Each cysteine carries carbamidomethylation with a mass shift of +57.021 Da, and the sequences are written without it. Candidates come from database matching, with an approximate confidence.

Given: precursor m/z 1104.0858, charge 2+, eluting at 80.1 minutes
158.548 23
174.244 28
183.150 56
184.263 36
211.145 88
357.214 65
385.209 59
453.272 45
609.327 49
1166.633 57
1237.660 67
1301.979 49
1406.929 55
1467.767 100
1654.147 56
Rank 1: SSPLIELTEAETEYVVSLVK, possible
Precursor neutral mass: 2206.157 Da
Annotated peaks:
a4+ 357.214
b4+ 385.209
internal-PLIE 453.272
b6-H2O+ 609.327
y10+ 1166.633
y11+ 1237.660
y13+ 1467.767

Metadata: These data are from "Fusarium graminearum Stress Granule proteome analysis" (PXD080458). Organism(s): Fusarium graminearum. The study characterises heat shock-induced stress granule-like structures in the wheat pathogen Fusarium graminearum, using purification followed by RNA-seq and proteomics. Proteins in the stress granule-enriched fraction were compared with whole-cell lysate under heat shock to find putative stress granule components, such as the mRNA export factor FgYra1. The protease here was trypsin. MS used: Q Exactive.